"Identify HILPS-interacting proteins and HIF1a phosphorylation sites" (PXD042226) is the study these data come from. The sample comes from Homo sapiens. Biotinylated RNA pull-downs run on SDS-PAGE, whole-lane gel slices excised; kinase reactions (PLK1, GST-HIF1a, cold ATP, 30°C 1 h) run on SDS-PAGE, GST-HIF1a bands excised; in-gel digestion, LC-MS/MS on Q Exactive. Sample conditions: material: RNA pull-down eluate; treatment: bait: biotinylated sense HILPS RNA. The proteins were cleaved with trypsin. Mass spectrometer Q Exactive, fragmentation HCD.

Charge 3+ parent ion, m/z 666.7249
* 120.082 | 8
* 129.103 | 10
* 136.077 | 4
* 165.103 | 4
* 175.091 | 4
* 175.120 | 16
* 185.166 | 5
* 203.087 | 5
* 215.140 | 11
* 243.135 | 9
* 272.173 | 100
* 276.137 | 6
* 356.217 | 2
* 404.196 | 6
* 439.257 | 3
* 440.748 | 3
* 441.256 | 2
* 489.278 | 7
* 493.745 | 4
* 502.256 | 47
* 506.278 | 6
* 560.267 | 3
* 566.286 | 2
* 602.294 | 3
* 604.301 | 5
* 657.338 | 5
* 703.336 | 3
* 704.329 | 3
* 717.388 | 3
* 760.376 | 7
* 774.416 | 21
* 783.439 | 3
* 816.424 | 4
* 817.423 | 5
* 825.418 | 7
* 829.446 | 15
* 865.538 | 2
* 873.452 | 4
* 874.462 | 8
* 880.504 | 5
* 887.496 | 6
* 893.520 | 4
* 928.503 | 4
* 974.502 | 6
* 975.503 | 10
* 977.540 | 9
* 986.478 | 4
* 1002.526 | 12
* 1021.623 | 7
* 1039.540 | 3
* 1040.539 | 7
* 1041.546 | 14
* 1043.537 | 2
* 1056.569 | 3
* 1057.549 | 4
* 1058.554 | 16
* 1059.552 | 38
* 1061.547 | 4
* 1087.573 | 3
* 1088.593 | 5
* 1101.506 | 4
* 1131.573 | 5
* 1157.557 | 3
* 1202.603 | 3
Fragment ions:
- y1 +R, 175.120
- y7, 783.439
- y8 +P, 880.504
- y8++, 440.748
- y9 +P, 977.540
- y9++, 489.278
- b8, 893.520
- b9 +K, 1021.623
- y10-NH3, 1088.593
Candidates: {"RTPQPVTIKPPPPEVVSR": "probable"}
Molecular formula: C90H152N26O25
Matched intensity: 11%
Cleavages seen: 5 of 17
Protein's organism: Homo sapiens
Observed mass: 1997.153 Da